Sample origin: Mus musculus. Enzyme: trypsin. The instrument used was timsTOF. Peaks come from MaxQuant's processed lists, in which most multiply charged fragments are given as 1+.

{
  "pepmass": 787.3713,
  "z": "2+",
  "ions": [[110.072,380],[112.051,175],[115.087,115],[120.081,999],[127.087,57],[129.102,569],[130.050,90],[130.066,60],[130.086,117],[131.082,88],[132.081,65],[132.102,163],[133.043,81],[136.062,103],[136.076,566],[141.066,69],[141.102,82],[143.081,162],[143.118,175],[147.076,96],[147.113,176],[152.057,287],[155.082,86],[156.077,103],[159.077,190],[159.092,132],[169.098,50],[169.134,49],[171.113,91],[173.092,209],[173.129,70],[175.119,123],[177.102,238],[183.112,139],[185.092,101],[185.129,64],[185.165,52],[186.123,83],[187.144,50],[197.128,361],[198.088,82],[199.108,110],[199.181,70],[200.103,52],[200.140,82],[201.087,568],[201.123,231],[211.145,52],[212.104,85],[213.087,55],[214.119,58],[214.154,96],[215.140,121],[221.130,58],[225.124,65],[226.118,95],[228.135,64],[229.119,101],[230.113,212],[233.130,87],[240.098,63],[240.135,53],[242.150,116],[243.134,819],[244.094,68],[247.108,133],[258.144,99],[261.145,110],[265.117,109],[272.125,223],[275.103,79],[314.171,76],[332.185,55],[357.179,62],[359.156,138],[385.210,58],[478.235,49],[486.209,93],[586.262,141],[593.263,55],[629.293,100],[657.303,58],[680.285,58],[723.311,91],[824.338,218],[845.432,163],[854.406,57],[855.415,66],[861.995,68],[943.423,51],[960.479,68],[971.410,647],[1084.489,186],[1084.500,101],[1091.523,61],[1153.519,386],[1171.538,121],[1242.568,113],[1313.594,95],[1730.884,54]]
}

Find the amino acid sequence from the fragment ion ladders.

The precursor appears at m/z 787.3713 with charge 2+; its neutral mass is 1572.728 Da.

y ladder as read from the C-terminus, with water plus a proton (19.018) as the base:
y1 132.102: +113.084 = L/I
y2 261.145: +129.043 = E
y3 332.185: +71.040 = A
Beyond the last y ion, up to the whole peptide (MH+): 1241.55 = residues left unassigned

b series (read from the N-terminus; start 1.007, a proton):
b 478.235: +477.228 = residues left unassigned
b 593.263: +115.028 = D
b 680.285: +87.022 = S
b 824.338: +144.053 = a gap consistent with G + S
b 971.410: +147.072 = F
b 1084.489: +113.079 = L/I
b 1171.538: +87.049 = S
b 1242.568: +71.030 = A
b 1313.594: +71.026 = A
MH+ less water exceeds the last b ion by 242.13, corresponding to a gap consistent with E + L/I, or K + N

These singly charged ions give only part of the sequence: (477.228 Da)DS(144.053 Da)FLSAAEL. Each L may be isoleucine.

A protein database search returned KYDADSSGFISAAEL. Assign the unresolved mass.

KYDA weighs 477.222, for the gap of 477.228.
SG weighs 144.053, for the gap of 144.053.
Total: 1572.731 Da calculated, 1572.728 Da from the precursor.

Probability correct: 99%
What each peak is: y1 at 132.102 | y2 at 261.145 | y3 at 332.185 | b4 at 478.235 | b5 at 593.263 | b6 at 680.285 | b8 at 824.338 | b9 at 971.410 | b9++ at 486.209 | b10 at 1084.489 | b11 at 1171.538 | b11++ at 586.262 | b12 at 1242.568 | b13 at 1313.594 | b13++ at 657.303 | y2-H2O at 243.134 | y3-H2O at 314.171 | y4-H2O at 385.210 | b11-H2O at 1153.519 | internal SAA-H2O at 212.104 | internal SAA at 230.113 | internal AAE at 272.125 | internal SAAE at 359.156 | imm(F) at 120.081 | imm(Y) at 136.076